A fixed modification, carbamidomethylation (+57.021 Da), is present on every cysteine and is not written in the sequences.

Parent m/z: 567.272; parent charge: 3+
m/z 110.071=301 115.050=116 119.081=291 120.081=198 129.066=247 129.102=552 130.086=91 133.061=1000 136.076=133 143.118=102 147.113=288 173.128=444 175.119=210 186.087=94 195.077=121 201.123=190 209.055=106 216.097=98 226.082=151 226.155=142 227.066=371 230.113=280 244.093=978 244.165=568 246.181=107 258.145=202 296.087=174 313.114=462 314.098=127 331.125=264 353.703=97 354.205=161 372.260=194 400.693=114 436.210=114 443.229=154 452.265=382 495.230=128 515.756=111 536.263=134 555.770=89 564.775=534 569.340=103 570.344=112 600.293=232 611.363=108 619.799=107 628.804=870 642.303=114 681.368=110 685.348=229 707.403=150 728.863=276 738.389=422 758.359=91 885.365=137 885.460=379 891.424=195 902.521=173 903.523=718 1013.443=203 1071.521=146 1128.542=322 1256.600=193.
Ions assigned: 147.113 y1; 244.165 y2; 372.260 y3; 681.368 y6; 738.389 y7; 885.460 y8; 443.229 y8^2; 1071.521 y10; 536.263 y10^2; 1128.542 y11; 564.775 y11^2; 600.293 y12^2; 1256.600 y13; 628.804 y13^2; 685.348 y14^2; 728.863 y15^2; 244.093 b2; 331.125 b3; 129.102 y1-H2O; 130.086 y1-NH3; 226.155 y2-H2O; 555.770 y11-H2O^2; 619.799 y13-H2O^2; 226.082 b2-H2O; 227.066 b2-NH3; 313.114 b3-H2O; 314.098 b3-NH3; 216.097 a2; 115.050 int. GG; 129.066 int. GA; 173.128 int. SL-CO; 186.087 int. GAG; 201.123 int. SL; 258.145 int. SLG; 110.071 imm(H); 120.081 imm(F)
Best hit: DQSLGAGGEFGGHDKPK (confident)
Modified residues: none | Share of listed intensity explained: 64% | Bond coverage: 12 of 16 | Measured neutral mass: 1698.794 Da | Order not fixed by the main ion series: D1-Q2, G8-E9, G12-D14

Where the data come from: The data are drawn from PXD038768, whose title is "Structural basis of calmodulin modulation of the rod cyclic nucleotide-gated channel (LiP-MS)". The sample derives from Bos taurus. The sample: material: rod outer segment membranes. Proteins were subjected to digestion with trypsin. Which instrument and fragmentation? Orbitrap Exploris 480 and HCD.